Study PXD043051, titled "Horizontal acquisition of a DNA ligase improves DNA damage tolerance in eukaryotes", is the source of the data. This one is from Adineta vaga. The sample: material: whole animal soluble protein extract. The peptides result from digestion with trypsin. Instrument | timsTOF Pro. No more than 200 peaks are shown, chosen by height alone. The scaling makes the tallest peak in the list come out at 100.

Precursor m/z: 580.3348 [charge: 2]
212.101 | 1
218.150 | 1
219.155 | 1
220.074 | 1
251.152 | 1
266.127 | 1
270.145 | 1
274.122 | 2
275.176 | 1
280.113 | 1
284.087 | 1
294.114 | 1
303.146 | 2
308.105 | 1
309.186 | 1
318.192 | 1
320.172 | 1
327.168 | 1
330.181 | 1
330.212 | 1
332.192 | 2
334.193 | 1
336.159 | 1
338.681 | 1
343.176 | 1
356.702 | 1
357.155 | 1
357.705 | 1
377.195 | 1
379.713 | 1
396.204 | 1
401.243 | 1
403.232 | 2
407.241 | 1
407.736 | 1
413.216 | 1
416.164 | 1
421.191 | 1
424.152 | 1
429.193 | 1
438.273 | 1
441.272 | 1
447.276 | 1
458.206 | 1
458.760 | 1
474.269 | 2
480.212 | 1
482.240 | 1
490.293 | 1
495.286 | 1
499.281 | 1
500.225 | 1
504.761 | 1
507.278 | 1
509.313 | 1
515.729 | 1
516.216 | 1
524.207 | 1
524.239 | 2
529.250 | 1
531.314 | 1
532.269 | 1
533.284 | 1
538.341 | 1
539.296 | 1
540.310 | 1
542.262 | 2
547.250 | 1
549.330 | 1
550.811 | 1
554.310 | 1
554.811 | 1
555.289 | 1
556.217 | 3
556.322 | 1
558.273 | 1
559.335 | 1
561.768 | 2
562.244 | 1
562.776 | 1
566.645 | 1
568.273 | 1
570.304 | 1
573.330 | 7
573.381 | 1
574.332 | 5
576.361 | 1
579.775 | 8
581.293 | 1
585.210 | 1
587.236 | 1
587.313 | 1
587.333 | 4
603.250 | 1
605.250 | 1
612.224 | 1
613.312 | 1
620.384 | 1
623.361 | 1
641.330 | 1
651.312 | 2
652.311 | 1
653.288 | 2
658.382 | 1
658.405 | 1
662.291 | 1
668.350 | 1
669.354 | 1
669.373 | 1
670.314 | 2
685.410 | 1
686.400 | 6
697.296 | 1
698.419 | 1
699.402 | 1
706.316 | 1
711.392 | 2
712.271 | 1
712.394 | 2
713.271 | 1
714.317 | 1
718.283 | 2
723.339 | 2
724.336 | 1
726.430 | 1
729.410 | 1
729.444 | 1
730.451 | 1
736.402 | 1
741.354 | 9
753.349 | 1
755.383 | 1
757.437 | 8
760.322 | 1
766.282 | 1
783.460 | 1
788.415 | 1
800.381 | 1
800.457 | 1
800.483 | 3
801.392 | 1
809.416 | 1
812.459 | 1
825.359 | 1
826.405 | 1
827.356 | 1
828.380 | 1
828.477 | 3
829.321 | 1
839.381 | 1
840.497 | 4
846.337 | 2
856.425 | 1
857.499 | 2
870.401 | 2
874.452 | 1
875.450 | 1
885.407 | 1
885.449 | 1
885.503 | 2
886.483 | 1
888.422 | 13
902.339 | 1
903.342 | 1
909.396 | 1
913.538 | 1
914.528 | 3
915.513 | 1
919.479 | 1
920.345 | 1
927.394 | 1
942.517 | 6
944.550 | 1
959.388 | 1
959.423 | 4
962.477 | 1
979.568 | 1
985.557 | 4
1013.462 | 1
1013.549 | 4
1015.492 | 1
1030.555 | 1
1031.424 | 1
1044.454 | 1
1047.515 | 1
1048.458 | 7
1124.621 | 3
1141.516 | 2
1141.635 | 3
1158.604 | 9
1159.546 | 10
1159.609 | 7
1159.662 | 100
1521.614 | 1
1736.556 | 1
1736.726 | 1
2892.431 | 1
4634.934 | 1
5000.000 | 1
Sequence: YRGPIVAAGGAK [firm]
Molecular formula: C52H86N16O14 | Calculated mass: 1158.6509 Da | Intensity explained: 50% | Bond coverage: 9 of 11 | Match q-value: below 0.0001 | Measured neutral mass: 1158.655 Da
Peaks accounted for: y2 218.150, y3 275.176, b2-NH3 303.146, b2 320.172, y4 332.192, b3 377.195, y5 403.232, y6 474.269, y11-NH3++ 490.293, b11++ 507.278, PIVAAG internal 509.313, a5 559.335, b5-NH3 570.304, y7 573.330, y7 isotope 574.332, b5 587.333, a6 658.405, b6-NH3 669.373, b6 686.400, a7 729.444, a7 isotope 730.451, b7 757.437, y9 783.460, a8 800.483, b8 828.477, y10 840.497, a9 857.499, b9 885.503, a10 914.528, b10 942.517, y11-NH3 979.568, a11 985.557, b11 1013.549, p 1159.662
Probably co-isolated: IC[Carbamidomethyl]FAQEEHK [z=2] - b2 274.122, y3 413.216, b3 421.191, y4 542.262, y5 670.314, y6 741.354, y7 888.422, y8 1048.458